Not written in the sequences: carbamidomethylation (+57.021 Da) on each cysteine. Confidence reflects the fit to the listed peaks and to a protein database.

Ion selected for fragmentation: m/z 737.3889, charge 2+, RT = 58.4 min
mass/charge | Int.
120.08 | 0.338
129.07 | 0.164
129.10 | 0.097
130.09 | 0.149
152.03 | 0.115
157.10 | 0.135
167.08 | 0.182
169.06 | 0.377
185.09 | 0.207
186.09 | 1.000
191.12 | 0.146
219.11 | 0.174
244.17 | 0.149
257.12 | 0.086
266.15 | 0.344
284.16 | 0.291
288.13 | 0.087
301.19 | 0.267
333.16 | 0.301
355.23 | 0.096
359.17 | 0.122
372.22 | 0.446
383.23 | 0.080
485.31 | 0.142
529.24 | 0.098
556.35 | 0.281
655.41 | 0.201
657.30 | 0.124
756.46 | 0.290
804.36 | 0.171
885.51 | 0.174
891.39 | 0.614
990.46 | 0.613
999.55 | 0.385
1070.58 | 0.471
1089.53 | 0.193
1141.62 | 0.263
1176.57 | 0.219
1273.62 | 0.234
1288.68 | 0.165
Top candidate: GQFAANETVAIAGPK
Assignment confidence: 0.99
Calculated monoisotopic mass: 1472.7623 Da
Error: +0.6 ppm
Cleavages seen: 12 of 14
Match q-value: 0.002
Peptide ends: one end was not made by the enzyme
Fragment ions: 120.08 [Imm-F], 129.07 [internal AG], 129.10 [y1-H2O], 130.09 [y1-NH3], 169.06 [b2-NH3], 186.09 [b2], 191.12 [internal FA-CO], 219.11 [internal FA], 244.17 [y2], 257.12 [internal AAN], 284.16 [y3-NH3], 301.19 [y3], 333.16 [b3], 355.23 [internal VAIA], 372.22 [y4], 485.31 [y5], 556.35 [y6], 655.41 [y7], 756.46 [y8], 885.51 [y9], 999.55 [y10], 1070.58 [y11], 1141.62 [y12], 1288.68 [y13]

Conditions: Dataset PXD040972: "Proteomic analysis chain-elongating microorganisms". The protease here was trypsin. Run on Q Exactive, fragmented with HCD.